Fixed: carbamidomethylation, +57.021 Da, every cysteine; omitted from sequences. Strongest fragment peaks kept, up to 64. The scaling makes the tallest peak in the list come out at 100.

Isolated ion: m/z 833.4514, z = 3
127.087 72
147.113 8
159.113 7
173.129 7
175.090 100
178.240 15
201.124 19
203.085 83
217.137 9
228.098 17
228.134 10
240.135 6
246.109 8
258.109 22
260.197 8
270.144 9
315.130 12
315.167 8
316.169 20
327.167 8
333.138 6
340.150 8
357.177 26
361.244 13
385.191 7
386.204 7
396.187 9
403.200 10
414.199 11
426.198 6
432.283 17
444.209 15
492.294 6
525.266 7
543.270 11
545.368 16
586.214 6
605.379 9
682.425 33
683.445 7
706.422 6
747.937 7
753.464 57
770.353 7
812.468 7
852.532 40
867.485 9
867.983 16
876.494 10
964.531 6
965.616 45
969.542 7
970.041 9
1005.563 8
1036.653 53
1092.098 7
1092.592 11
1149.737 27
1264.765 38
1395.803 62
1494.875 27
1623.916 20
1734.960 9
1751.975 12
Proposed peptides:
1. AMLSSASVQEVMDLALVAHLATLK (confidence 99%)
PTMs: none | Monoisotopic mass: 2497.3284 Da | Precursor error: +1.6 ppm | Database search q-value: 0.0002 | Measured neutral mass: 2497.332 Da | Specificity: one end was not made by the enzyme | Residues the ladder does not order: A1-M2, S5-A6, S7-V8
Annotated peaks:
| m/z | ion |
|---|---|
| 147.113 | y1 |
| 173.129 | internal-LS-CO |
| 175.090 | a2 |
| 201.124 | internal-LS |
| 203.085 | b2 |
| 228.098 | internal-SSA-H2O |
| 228.134 | internal-VQ |
| 246.109 | internal-SSA |
| 258.109 | internal-QE |
| 260.197 | y2 |
| 315.167 | internal-SVQ |
| 316.169 | b3 |
| 333.138 | internal-SSAS |
| 357.177 | internal-VQE |
| 361.244 | y3 |
| 385.191 | b4-H2O |
| 386.204 | internal-ASVQ |
| 403.200 | b4 |
| 432.283 | y4 |
| 444.209 | internal-SVQE |
| 545.368 | y5 |
| 682.425 | y6 |
| 747.937 | y14^2+ |
| 753.464 | y7 |
| 812.468 | y15^2+ |
| 852.532 | y8 |
| 867.485 | y16-H2O^2+ |
| 867.983 | y16-NH3^2+ |
| 876.494 | y16^2+ |
| 965.616 | y9 |
| 969.542 | y18^2+ |
| 970.041 | y18^2+ 13C |
| 1036.653 | y10 |
| 1092.098 | y21^2+ |
| 1092.592 | y21^2+ 13C |
| 1149.737 | y11 |
| 1264.765 | y12 |
| 1395.803 | y13 |
| 1494.875 | y14 |
| 1623.916 | y15 |
| 1734.960 | y16-NH3 |
| 1751.975 | y16 |

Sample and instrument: The sample was sourced from Moorella thermoacetica ATCC 39073. Sample details: strain: ATCC 39073. The proteins had been digested by trypsin. Fragmentation: HCD; instrument: Orbitrap Fusion Lumos.